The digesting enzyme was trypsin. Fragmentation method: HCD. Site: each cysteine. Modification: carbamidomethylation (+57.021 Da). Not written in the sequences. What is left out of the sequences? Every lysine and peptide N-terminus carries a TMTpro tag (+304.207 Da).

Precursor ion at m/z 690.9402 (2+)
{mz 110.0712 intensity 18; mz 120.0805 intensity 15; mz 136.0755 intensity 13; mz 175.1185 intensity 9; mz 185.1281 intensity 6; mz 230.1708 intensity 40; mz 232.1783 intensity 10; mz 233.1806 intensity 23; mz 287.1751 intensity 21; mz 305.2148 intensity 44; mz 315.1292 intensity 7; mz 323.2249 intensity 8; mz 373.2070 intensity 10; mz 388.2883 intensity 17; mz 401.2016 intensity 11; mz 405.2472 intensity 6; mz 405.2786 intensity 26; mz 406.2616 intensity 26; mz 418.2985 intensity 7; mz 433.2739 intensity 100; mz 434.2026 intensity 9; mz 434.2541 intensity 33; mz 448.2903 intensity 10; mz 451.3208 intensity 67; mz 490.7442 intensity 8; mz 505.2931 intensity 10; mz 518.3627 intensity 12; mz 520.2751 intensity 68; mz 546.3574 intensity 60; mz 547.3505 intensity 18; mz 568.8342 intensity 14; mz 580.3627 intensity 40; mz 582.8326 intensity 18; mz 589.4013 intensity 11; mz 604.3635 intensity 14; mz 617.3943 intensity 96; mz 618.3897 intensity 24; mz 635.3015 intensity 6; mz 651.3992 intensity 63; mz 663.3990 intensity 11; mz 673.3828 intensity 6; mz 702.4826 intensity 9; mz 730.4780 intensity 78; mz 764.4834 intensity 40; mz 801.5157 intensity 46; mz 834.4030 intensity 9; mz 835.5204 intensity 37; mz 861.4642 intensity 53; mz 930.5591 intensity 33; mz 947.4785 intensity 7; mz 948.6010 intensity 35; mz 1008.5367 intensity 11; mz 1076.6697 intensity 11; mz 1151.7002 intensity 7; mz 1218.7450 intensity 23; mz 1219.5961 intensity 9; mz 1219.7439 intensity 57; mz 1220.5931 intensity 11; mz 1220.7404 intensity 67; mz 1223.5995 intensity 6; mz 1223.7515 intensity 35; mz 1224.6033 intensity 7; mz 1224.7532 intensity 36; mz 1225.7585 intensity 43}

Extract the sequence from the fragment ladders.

The neutral mass of the precursor (m/z 690.9402, 2+) is 1379.866 Da.

For the y series, read from the C-terminus and start from water plus a proton (19.018):
y1 451.3208: +432.3030 = K(+304.21)
y2 580.3627: +129.0419 = E
y3 651.3992: +71.0365 = A
y4 764.4834: +113.0842 = L/I
y5 835.5204: +71.0370 = A
y6 948.6010: +113.0806 = L/I
What remains between the final y ion and the whole peptide (MH+)? 432.27 = Q with the terminal +304.21

We read the b series from the N-terminus, starting from a proton (1.007):
b1 433.2739: +432.2666 = Q with the terminal +304.21
b2 546.3574: +113.0835 = L/I
b3 617.3943: +71.0369 = A
b4 730.4780: +113.0837 = L/I
b5 801.5157: +71.0377 = A
b6 930.5591: +129.0434 = E
(MH+ - H2O) less the final b ion: 432.30 = K(+304.21)

QLALAEK, calculated mass 1379.863 Da, is the peptide that was matched. The steps do not tell L from I, so the letters chosen there are not shown by the ladders.

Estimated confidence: probable, 95%
Annotated peaks:
433.27 b1
617.39 b3
730.48 b4
451.32 y1
651.40 y3
546.36 b2
801.52 b5
305.21 cleaved tag
764.48 y4
580.36 y2
835.52 y5
948.60 y6
930.56 b6
405.28 a1
518.36 a2
589.40 a3
702.48 a4
185.13 LA internal